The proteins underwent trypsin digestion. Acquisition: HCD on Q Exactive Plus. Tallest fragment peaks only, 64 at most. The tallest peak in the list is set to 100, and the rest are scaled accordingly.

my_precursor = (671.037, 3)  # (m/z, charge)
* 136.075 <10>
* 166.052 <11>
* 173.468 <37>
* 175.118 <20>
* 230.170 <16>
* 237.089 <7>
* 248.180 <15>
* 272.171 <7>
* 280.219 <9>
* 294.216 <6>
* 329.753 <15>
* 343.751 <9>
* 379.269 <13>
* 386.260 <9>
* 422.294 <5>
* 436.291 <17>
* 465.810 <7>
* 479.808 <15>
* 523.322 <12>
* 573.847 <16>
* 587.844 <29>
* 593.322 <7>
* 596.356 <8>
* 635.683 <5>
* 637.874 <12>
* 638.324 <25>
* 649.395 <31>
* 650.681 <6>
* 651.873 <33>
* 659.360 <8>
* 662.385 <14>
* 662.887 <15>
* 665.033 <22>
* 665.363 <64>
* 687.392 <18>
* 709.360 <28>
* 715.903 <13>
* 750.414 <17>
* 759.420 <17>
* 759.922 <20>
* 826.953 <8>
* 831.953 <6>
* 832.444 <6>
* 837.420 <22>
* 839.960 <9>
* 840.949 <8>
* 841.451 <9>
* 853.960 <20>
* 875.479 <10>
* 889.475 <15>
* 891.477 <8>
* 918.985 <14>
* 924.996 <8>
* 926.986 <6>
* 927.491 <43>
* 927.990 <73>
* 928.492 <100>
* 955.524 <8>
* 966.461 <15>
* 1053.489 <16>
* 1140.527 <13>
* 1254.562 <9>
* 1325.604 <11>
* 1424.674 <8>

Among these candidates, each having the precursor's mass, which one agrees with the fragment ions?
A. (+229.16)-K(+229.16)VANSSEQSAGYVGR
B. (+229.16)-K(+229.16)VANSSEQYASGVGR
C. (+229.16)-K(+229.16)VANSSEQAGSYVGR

Choose C, (+229.16)-K(+229.16)VANSSEQAGSYVGR.

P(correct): 99%
Explained peaks: y1 (175.118), y6 (638.324), y7 (709.360), y8 (837.420), y9 (966.461), y10 (1053.489), y11 (1140.527), y12 (1254.562), y13 (1325.604), y14 (1424.674), b1^2 (294.216), b2^2 (343.751), b3^2 (379.269), b4^2 (436.291), b5^2 (479.808), b6^2 (523.322), b7^2 (587.844), b8^2 (651.873), b9^2 (687.392), b10^2 (715.903), b11^2 (759.420), b12^2 (840.949), b11-H2O^2 (750.414), precursor-H2O^3 (665.033), precursor-NH3^3 (665.363), Y immonium (136.075), tag ion (230.170), b11^2 M+1 (759.922), b12^2 M+1 (841.451)